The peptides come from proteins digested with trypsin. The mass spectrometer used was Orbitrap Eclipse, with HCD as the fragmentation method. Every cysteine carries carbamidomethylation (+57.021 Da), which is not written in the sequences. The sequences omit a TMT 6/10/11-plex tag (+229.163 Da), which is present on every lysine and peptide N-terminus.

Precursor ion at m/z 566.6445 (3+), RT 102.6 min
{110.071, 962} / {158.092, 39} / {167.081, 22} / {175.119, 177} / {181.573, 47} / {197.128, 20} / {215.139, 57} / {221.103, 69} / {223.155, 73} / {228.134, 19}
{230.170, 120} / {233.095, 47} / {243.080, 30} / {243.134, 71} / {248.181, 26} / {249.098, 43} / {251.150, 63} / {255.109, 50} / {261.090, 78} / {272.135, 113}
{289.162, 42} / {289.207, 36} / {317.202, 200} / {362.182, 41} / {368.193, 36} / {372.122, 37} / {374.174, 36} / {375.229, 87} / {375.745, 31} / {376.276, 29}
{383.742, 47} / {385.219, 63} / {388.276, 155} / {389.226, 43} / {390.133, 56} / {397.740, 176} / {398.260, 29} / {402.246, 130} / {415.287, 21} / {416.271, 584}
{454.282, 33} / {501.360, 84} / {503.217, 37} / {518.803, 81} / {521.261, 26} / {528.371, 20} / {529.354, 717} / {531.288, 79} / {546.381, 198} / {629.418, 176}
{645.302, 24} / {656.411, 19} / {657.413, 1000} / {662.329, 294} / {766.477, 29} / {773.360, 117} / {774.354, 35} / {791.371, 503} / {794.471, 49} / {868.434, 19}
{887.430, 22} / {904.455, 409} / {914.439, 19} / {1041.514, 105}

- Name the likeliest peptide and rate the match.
    SVLQHLEMELNR: secure

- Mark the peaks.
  {"imm(H)": 110.07, "y_1-NH3": 158.09, "y_1": 175.12, "int LE-CO": 215.14, "int HL-CO": 223.16, "int LN": 228.13, "intact tag": 230.17, "int EM-CO": 233.10, "int EM-H2O": 243.08, "int LE": 243.13, "int HL": 251.15, "int EM": 261.09, "y_2-NH3": 272.14, "y_2": 289.16, "a_1": 289.21, "b_1": 317.20, "int EME-H2O": 372.12, "int LEM": 374.17, "y_3-NH3": 385.22, "a_2": 388.28, "b_5-NH3^2": 389.23, "int EME": 390.13, "b_5^2": 397.74, "b_2-H2O": 398.26, "y_3": 402.25, "b_2": 416.27, "b_6^2": 454.28, "a_3": 501.36, "int LEME": 503.22, "b_7^2": 518.80, "y_8^2": 521.26, "b_3": 529.35, "y_4": 531.29, "a_4": 629.42, "y_5-NH3": 645.30, "b_4": 657.41, "y_5": 662.33, "a_5": 766.48, "y_6-H2O": 773.36, "y_6": 791.37, "b_5": 794.47, "y_7-NH3": 887.43, "y_7": 904.46, "y_8": 1041.51}